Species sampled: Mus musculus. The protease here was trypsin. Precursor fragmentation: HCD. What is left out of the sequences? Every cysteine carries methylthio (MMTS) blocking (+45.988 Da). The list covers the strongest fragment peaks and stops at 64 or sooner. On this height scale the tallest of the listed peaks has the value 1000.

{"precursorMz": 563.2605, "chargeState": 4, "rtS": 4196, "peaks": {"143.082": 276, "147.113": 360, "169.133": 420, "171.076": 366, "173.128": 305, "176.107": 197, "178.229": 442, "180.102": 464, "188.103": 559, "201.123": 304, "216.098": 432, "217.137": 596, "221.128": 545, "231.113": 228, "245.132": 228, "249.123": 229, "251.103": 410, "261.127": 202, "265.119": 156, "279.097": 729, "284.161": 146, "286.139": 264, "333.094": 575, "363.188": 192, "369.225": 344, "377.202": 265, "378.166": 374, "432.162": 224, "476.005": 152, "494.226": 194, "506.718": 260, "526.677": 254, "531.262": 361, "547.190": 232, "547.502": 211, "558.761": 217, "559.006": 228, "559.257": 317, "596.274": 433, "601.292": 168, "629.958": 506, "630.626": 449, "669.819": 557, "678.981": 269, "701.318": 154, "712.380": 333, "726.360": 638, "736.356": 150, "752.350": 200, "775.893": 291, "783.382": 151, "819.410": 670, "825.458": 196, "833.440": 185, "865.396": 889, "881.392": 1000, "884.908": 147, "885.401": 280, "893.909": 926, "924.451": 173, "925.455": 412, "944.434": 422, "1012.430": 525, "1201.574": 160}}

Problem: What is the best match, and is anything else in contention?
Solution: NTFTCSVLHEGLHNHHTEK
Certainty: 0.99

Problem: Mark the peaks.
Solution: y1 (147.113), y3-H2O^2 (180.102), a2 (188.103), b2 (216.098), y4-NH3^2 (249.123), y3 (377.202), precursor-H2O^4 (558.761), precursor-NH3^4 (559.006), precursor-NH3^4 13C (559.257), y15^3 (596.274), y10^2 (601.292), y16^3 (629.958), y11^2 (669.819), y17^3 (678.981), y12^2 (726.360), y13^2 (775.893), y14^2 (819.410), y15-H2O^2 (884.908), y7-NH3 (885.401), y15^2 (893.909), y16^2 (944.434), y10 (1201.574)